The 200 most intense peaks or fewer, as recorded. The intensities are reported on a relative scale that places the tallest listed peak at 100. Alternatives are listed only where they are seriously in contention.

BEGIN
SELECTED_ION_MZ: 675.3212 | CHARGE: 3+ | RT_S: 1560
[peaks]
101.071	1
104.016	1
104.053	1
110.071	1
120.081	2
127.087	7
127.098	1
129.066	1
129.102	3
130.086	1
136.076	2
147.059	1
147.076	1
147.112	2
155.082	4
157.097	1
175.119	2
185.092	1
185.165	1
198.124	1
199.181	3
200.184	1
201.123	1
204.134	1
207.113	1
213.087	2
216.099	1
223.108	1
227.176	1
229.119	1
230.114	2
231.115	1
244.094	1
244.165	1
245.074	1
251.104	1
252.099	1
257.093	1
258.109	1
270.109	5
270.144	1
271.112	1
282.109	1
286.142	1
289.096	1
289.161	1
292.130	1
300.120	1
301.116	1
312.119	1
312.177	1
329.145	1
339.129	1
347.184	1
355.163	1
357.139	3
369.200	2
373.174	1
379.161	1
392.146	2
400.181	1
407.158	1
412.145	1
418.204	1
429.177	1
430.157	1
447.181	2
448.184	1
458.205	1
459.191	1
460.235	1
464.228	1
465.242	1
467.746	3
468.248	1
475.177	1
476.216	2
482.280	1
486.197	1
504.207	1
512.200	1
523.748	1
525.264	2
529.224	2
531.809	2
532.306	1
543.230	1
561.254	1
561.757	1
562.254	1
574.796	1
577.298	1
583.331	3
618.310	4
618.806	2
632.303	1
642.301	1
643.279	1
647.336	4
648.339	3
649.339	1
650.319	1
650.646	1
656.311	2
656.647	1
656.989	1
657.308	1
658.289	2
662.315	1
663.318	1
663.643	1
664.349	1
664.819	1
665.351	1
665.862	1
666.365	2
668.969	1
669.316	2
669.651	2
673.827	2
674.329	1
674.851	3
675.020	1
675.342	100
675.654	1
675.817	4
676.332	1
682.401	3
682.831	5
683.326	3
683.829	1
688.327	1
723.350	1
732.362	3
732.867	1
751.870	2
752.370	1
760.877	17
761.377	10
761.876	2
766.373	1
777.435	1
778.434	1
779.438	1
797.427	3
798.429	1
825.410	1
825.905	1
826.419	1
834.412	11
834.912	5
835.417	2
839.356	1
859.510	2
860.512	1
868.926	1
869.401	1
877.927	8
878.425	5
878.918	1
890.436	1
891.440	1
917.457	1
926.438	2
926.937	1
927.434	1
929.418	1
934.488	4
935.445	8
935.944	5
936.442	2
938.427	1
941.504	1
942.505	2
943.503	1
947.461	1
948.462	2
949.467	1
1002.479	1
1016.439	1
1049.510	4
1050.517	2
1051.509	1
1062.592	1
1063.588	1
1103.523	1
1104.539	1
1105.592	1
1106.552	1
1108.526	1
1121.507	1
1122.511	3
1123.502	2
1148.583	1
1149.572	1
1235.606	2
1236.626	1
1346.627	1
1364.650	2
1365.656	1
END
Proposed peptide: GPDSFGVESVDHDVTLGHR
Certainty: 99%
Formula: C86H130N26O31 | Precursor mass error: +1.1 ppm | Intensity explained: 46% | Cleavages seen: 18 of 18 | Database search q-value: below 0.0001 | Protein match: asparagine synthase (glutamine-hydrolyzing) (Celly_2625, F0R9U7) | Position in protein: 27-45
Peak identities: 110.071 = immonium H, 120.081 = immonium F, 127.087 = a2, 129.102 = int GV-CO, 155.082 = b2, 157.097 = int GV, 175.119 = y1, 185.092 = int PD-CO, 201.123 = int VT, 213.087 = int PD, 229.119 = int VE, 252.099 = b3-H2O, 270.109 = b3, 271.112 = b3 M+1, 282.109 = int PDS-H2O, 286.142 = int GVE, 292.130 = int SFG, 300.120 = int PDS, 312.177 = y2, 329.145 = a4, 339.129 = b4-H2O, 357.139 = b4, 369.200 = y3, 373.174 = int GVES, 407.158 = int DSFG, 467.746 = y8++, 468.248 = y8++ M+1, 476.216 = a5, 482.280 = y4, 486.197 = b5-H2O, 504.207 = b5, 525.264 = y9++, 574.796 = y10++, 583.331 = y5, 618.310 = y11++, 656.311 = y18+++, 656.647 = y18+++ M+1, 669.316 = precursor-H2O+++, 669.651 = precursor-H2O+++ M+1, 682.401 = y6, 682.831 = y12++, 732.362 = y13++, 732.867 = y13++ M+1, 751.870 = y14-H2O++, 752.370 = y14-H2O++ M+1, 760.877 = y14++, 761.377 = y14++ M+1, 761.876 = y14++ M+2, 797.427 = y7, 798.429 = y7 M+1, 825.410 = y15-H2O++, 825.905 = y15-H2O++ M+1, 834.412 = y15++, 834.912 = y15++ M+1, 835.417 = y15++ M+2, 868.926 = y16-H2O++, 877.927 = y16++, 878.425 = y16++ M+1, 917.457 = y8-NH3, 926.438 = y17-H2O++, 926.937 = y17-H2O++ M+1, 927.434 = y17-H2O++ M+2, 934.488 = y8, 935.445 = y17++, 935.944 = y17++ M+1, 936.442 = y17++ M+2, 1049.510 = y9, 1050.517 = y9 M+1, 1148.583 = y10, 1235.606 = y11, 1364.650 = y12, 1365.656 = y12 M+1

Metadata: Species in the dataset: Cellulophaga lytica and Pseudosulfitobacter pseudonitzschiae. Experimental condition: material: cells from agar colonies; medium: RMAR agar (1.2% agar). The digestion used trypsin. The mass spectrometer used was Orbitrap Exploris 480, with HCD as the fragmentation method.